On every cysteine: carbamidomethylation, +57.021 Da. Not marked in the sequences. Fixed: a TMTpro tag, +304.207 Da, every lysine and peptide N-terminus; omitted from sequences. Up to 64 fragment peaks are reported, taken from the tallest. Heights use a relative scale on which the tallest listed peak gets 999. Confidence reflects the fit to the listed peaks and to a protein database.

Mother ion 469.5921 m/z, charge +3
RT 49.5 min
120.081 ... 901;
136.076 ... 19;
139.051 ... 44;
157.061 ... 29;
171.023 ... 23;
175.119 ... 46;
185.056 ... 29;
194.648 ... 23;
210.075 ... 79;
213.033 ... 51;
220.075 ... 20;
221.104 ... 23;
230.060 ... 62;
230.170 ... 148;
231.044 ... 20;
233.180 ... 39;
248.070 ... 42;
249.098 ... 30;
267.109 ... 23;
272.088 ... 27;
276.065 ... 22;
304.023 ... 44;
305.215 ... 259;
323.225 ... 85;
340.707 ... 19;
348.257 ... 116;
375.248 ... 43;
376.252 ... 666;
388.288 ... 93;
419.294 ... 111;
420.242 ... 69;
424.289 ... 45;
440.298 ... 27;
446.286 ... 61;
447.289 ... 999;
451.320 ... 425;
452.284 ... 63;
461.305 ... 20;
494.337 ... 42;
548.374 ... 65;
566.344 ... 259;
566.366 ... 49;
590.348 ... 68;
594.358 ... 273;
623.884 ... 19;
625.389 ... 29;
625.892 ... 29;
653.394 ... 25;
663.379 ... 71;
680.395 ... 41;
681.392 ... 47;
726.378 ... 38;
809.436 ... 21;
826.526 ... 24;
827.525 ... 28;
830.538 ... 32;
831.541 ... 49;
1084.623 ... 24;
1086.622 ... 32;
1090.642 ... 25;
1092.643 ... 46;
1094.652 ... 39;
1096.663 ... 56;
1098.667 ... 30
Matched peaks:
y1: 451.320
y2: 566.344
y3: 726.378
b1: 376.252
b2: 447.289
b3: 594.358
b4: 681.392
b4-H2O: 663.379
a1: 348.257
a2: 419.294
a3: 566.366
a4: 653.394
internal SC-CO: 220.075
internal SC-H2O: 230.060
internal SC: 248.070
internal CD: 276.065
Imm-F: 120.081
cleaved tag: 305.215
Match: AAFSCDK, 0.99
Chemical formula: C49[13C]14H101N11[15N]4O18S | Theoretical neutral mass: 1405.7521 Da | Error: +1.7 ppm | Intensity explained: 70% | Precursor neutral mass: 1405.754 Da | Order not fixed by the main ion series: none

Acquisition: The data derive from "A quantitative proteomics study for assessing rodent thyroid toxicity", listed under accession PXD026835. The biological material was derived from Rattus norvegicus. Recorded for this sample: strain: Wistar (RjHan:WI), male; material: liver; fraction: 1. Digested with trypsin. Acquisition details: instrument Q Exactive HF, fragmentation HCD.